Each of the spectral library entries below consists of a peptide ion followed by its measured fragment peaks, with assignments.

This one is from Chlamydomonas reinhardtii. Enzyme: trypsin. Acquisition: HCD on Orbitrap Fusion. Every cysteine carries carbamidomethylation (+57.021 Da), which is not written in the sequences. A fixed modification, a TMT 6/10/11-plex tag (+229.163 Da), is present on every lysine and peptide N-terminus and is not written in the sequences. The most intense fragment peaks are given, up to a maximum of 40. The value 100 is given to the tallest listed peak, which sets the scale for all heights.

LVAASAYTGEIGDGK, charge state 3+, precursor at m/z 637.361
(120.081;15),
(136.076;71) [imm. Y],
(173.479;34),
(230.113;14) [int(AAS)],
(230.171;34) [tag ion],
(329.708;25),
(343.254;22) [b1],
(344.206;16),
(349.185;14),
(362.732;14),
(376.275;56) [y1],
(433.297;56) [y2],
(462.263;17),
(477.761;14),
(489.361;19),
(501.324;31),
(548.326;30) [y3],
(557.352;17),
(575.352;15),
(584.399;14) [b4],
(605.346;100) [y4],
(658.412;47),
(671.430;32) [b5],
(718.437;30) [y5],
(724.460;15) [b6-H2O],
(727.421;52),
(742.466;70) [b6],
(801.451;23),
(816.423;14),
(858.470;41),
(890.478;14),
(897.528;15),
(904.490;20) [y7],
(905.523;35) [b7],
(937.513;46),
(954.512;26),
(1006.566;15),
(1021.503;24),
(1053.541;20),
(1192.641;25) [b10]
Reliability: 0.99

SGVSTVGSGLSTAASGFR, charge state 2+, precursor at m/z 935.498
(103.942;41),
(103.950;20),
(103.997;21),
(104.006;13),
(136.075;14),
(173.472;27),
(175.119;25) [y1],
(226.119;20),
(230.170;48) [tag ion],
(317.202;19) [b1],
(374.225;24) [b2],
(428.308;24),
(445.296;31) [a3],
(473.293;45) [b3],
(560.328;29) [b4],
(633.374;15) [a5],
(643.363;14) [b5-H2O],
(653.420;39),
(661.376;39) [b5],
(760.444;47) [b6],
(796.403;16) [y8],
(817.461;18) [b7],
(835.531;13),
(904.501;25) [b8],
(913.484;50),
(917.494;17),
(920.494;19),
(926.494;83) [prec-H2O(2+)],
(961.505;27) [b9],
(966.497;21) [y10],
(1053.535;15) [y11],
(1074.606;22) [b10],
(1092.543;14) [y12-H2O],
(1110.555;100) [y12],
(1209.626;44) [y13],
(1310.671;38) [y14],
(1397.707;72) [y15],
(1553.785;19) [y17],
(1712.859;16),
(1715.858;25)
Reliability: 0.99

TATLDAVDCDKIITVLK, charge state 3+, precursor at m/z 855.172
(230.171;56) [tag ion],
(331.218;20) [b1],
(376.277;32) [y1],
(402.256;17) [b2],
(489.361;29) [y2],
(503.304;16) [b3],
(588.431;17) [y3],
(616.389;12) [b4],
(636.957;98) [y7(2+)],
(689.479;41) [y4],
(731.416;59) [b5],
(774.487;75) [y9(2+)],
(802.434;9),
(802.584;34),
(803.569;9),
(824.944;36) [b11(2+)],
(832.003;14) [y10(2+)],
(832.501;15) [y10(2+)+i],
(840.501;25),
(849.175;33) [prec-H2O(3+)],
(867.477;11),
(881.480;42) [b12(2+)],
(901.524;12) [b7],
(915.653;14) [y6],
(917.054;50) [y12(2+)],
(938.021;28) [b13(2+)],
(974.562;16) [y13(2+)],
(988.546;17) [b14(2+)],
(1016.549;37) [b8],
(1029.079;8) [b15-H2O(2+)],
(1031.116;9) [y14(2+)],
(1038.085;12) [b15(2+)],
(1081.633;13) [y15(2+)],
(1094.628;11) [b16(2+)],
(1117.157;15) [y16(2+)],
(1117.640;14),
(1167.681;18),
(1194.688;11),
(1203.700;100),
(1291.608;16) [b10]
Reliability: 0.99

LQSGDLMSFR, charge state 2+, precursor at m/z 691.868
(120.081;11) [imm. F],
(136.075;9),
(173.469;11),
(175.119;18) [y1],
(182.082;11),
(226.120;12),
(230.170;36) [tag ion],
(253.119;10),
(343.256;8) [b1],
(376.277;17),
(387.714;20),
(437.249;13),
(465.762;10),
(473.330;8),
(486.306;11),
(489.253;25),
(519.310;10),
(557.389;8),
(590.301;8),
(653.344;19) [y5],
(661.337;59),
(682.866;7) [prec-H2O(2+)],
(730.395;25) [b5],
(746.427;10),
(773.419;8),
(774.421;100),
(824.499;8),
(843.473;15) [b6],
(873.490;24),
(898.555;8),
(912.432;8) [y8],
(930.511;13),
(974.523;9) [b7],
(999.531;78),
(1017.542;34),
(1040.475;12) [y9],
(1153.586;7),
(1224.636;7),
(1225.618;16),
(1227.623;31)
Reliability: 0.99

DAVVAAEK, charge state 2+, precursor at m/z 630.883
(120.081;15),
(136.076;24),
(173.477;13),
(175.119;11),
(230.170;45) [tag ion],
(343.253;8),
(345.197;27) [b1],
(376.276;33) [y1],
(388.240;9) [a2],
(416.235;31) [b2],
(487.311;12) [a3],
(505.318;12) [y2],
(515.303;46) [b3],
(576.356;24) [y3],
(614.372;41) [b4],
(621.879;12) [prec-H2O(2+)],
(647.393;36) [y4],
(663.392;12),
(674.378;8),
(685.404;24) [b5],
(704.342;17),
(730.399;9),
(731.395;20),
(732.400;23),
(746.463;45) [y5],
(756.450;14) [b6],
(845.535;15) [y6],
(867.409;9),
(878.464;12),
(880.476;9),
(885.488;19) [b7],
(903.503;9),
(916.569;21) [y7],
(947.491;9),
(967.510;9),
(1031.600;13),
(1059.623;9),
(1085.598;7),
(1103.629;100),
(1106.638;50)
Reliability: 0.99